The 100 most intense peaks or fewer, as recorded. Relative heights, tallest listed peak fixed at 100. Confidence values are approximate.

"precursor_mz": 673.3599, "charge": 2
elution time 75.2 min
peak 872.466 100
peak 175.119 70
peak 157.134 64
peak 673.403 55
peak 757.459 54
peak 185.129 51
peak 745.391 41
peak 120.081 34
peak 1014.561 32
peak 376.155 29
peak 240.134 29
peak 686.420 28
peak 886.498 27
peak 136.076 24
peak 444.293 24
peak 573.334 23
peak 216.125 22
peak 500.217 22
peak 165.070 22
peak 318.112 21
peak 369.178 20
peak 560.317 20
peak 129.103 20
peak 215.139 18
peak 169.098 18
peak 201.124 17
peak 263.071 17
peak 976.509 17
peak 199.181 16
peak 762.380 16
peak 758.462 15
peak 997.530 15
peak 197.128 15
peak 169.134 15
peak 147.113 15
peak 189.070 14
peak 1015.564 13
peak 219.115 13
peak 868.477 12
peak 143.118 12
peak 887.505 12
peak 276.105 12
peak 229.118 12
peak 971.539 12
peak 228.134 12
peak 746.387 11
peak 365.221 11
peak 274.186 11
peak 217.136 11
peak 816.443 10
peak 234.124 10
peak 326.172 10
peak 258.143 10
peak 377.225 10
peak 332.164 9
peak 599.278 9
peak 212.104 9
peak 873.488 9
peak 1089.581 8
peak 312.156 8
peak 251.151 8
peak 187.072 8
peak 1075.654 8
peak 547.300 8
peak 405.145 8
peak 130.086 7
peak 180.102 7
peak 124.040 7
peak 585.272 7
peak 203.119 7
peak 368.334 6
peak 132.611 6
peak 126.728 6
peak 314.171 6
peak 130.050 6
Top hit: ALM[Oxidation]QEALEAVVR
Est. probability: 0.99
Modifications: oxidation on M3
Formula: C57H100N16O19S
Error: -1.4 ppm
Cleavages seen: 9 of 11
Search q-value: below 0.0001
Species: Proteus mirabilis
Labelled peaks:
y1: 175.119
y2: 274.186
y4: 444.293
y5: 573.334
y6: 686.420
y7: 757.459
y8: 886.498
y9: 1014.561
b2: 185.129
b3: 332.164
y9-NH3: 997.530
a2: 157.134
internal EAL: 314.171
internal M[Oxidation]QE: 405.145
y7 iso1: 758.462
y8 iso1: 887.505
y9 iso1: 1015.564

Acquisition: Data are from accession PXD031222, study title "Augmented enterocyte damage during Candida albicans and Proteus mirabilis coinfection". Species in the dataset: Candida albicans and Proteus mirabilis HI4320. Proteins were cut into peptides with trypsin. The spectra were recorded on Q Exactive HF.